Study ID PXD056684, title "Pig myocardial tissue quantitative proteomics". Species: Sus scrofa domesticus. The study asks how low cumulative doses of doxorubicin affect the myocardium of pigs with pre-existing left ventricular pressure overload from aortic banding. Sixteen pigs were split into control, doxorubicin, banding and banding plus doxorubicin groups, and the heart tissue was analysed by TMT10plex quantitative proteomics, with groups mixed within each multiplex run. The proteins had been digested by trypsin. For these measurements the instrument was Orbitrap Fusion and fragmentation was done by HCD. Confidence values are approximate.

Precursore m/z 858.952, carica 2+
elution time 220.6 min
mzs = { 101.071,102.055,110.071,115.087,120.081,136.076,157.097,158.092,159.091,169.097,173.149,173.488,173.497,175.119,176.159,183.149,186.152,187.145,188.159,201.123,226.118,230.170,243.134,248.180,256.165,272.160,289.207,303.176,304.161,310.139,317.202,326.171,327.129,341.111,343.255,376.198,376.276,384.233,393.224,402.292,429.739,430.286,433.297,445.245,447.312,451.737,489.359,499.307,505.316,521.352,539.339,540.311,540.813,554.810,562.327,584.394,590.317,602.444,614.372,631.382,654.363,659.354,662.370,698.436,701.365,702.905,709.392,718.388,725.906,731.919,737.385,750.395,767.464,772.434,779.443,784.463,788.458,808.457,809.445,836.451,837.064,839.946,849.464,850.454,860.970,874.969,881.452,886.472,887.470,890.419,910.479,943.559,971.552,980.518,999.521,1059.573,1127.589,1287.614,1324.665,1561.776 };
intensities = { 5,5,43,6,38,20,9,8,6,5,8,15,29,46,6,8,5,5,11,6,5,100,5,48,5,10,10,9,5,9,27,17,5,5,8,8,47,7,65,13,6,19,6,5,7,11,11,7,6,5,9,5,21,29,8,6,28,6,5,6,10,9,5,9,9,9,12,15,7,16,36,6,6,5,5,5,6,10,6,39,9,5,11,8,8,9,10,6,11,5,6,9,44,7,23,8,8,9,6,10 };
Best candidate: [+229.1629]-SLC[+57.0215]FVYPLDFAR, 0.99
PTMs: a TMT 6/10/11-plex tag on the N-terminus and carbamidomethylation on C3
Elemental formula: C78[13C]4H122N17[15N]O20S
Neutral mass: 1715.889 Da
Peptide ends: one end was not made by the enzyme
Matched peaks: 120.081 -> imm F; 136.076 -> imm Y; 158.092 -> y1-NH3+; 175.119 -> y1+; 230.170 -> whole tag; 289.207 -> a1+; 317.202 -> b1+; 326.171 -> int PLD; 376.198 -> y3-NH3+; 393.224 -> y3+; 402.292 -> a2+; 430.286 -> b2+; 562.327 -> a3+; 590.317 -> b3+; 701.365 -> y6-NH3+; 709.392 -> a4+; 718.388 -> y6+; 737.385 -> b4+; 808.457 -> a5+; 836.451 -> b5+; 881.452 -> y7+; 980.518 -> y8+; 999.521 -> b6+; 1127.589 -> y9+; 1287.614 -> y10+